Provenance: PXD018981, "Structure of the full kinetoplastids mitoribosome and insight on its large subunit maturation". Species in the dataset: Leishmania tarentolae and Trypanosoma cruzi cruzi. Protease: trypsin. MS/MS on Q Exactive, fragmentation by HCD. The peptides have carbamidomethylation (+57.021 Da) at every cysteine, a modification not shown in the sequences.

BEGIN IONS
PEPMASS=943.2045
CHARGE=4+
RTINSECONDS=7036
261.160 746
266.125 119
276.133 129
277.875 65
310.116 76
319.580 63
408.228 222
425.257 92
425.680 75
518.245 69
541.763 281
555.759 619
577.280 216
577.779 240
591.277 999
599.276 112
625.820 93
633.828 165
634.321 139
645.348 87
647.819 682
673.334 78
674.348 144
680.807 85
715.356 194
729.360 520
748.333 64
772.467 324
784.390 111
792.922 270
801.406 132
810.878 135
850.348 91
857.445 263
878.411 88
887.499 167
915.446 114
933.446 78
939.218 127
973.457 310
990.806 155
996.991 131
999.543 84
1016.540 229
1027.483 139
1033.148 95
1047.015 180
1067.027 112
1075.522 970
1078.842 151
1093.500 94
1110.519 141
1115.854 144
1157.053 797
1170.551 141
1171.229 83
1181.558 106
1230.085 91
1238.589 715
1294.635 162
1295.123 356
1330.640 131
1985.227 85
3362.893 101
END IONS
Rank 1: LFFQHQGDHALYYGTYDEPSRLDEDRVQLEK - firm
PTMs: none | Formula: C169H245N45O54 | Theoretical neutral mass: 3768.7809 Da | Error: +2.1 ppm | Matched intensity: 73% | Bond coverage: 17 of 30 | Protein: Ribosomal protein S8 (LtaPh_1808100, A0A640KDX6) | Observed mass: 3768.789 Da
Ion assignments: 772.467 y(6), 887.499 y(7), 1016.540 y(8), 792.922 y(13)(2+), 857.445 y(14)(2+), 1047.015 y(17)(2+), 1075.522 y(18)(2+), 1157.053 y(19)(2+), 1238.589 y(20)(2+), 1295.123 y(21)(2+), 1330.640 y(22)(2+), 1033.148 y(26)(3+), 1078.842 y(27)(3+), 1170.551 y(29)(3+), 261.160 b(2), 408.228 b(3), 801.406 b(6), 973.457 b(8), 1110.519 b(9), 555.759 b(9)(2+), 1181.558 b(10), 591.277 b(10)(2+), 1294.635 b(11), 647.819 b(11)(2+), 729.360 b(12)(2+), 810.878 b(13)(2+), 1093.500 b(18)(2+), 1230.085 y(20)-NH3(2+), 784.390 b(6)-NH3, 266.125 internal QH, 276.133 internal FQ, 310.116 internal GDH